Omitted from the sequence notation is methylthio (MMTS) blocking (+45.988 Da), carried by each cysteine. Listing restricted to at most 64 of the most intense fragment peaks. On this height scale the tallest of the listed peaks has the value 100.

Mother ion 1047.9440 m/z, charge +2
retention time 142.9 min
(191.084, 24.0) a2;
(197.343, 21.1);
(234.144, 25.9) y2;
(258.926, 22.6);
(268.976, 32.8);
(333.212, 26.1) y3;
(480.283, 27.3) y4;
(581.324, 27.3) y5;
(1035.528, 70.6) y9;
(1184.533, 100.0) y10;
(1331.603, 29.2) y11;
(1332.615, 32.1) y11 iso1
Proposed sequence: SMSDNTQFCPEDLTFVSK
Confidence in the match: strong
Competing matches: none found
Modified residues: only the fixed ones; Chemical formula: C88H135N21O32S3; Theoretical neutral mass: 2093.8744 Da; Mass error: -0.5 ppm; Explained intensity: 83%; Backbone bonds with an ion: 7 of 17; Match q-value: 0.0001; Protein: Phospholipid-transporting ATPase DNF2 (DNF2, Q12675); Location: 777-794; Species: Saccharomyces cerevisiae; Measured neutral mass: 2093.873 Da; Order taken from the database: S1-Q7, P10-L13, S17-K18

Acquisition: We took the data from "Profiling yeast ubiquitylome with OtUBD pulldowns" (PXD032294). The biological source of the sample is Saccharomyces cerevisiae. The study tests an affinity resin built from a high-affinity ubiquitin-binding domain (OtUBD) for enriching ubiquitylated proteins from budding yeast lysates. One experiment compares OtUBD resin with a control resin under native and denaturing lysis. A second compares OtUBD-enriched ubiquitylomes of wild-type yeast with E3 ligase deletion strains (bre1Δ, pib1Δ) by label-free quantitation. Recorded for this sample: material: whole cell lysate, affinity pulldown eluate; medium: YPD; time: mid-exponential phase. Proteins were digested with trypsin. MS/MS acquired on Q Exactive.